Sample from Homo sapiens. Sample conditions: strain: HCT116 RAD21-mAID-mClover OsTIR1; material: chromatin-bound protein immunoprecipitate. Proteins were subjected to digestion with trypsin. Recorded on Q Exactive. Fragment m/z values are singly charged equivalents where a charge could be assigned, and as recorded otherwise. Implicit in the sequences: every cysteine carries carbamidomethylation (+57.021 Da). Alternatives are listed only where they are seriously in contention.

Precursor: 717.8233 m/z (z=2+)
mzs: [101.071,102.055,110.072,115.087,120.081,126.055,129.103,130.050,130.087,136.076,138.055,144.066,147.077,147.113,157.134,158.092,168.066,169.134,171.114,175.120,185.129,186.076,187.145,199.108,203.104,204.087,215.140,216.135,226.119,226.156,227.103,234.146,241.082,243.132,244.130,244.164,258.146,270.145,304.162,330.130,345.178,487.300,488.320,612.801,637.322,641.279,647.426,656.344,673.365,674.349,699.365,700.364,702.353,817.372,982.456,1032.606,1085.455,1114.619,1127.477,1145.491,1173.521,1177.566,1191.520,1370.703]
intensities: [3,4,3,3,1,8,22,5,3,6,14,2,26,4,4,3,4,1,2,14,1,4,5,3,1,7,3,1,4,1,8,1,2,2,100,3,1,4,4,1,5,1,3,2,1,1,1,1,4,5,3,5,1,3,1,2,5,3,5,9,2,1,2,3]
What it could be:
#1 KIEEAMDGSETPQ 0.80
Precursor neutral mass: 1433.632 Da
Interpreted peaks: 101.071 Imm-Q, 102.055 Imm-E, 130.050 y1-NH3, 147.077 y1, 171.114 internal-TP-CO, 199.108 internal-TP, 215.140 internal-IE-CO, 226.119 y2-H2O, 227.103 y2-NH3, 243.132 internal-IE, 244.130 y2, 330.130 internal-EEA, 345.178 y3, 702.353 b6, 817.372 b7, 1173.521 b11-H2O, 1191.520 b11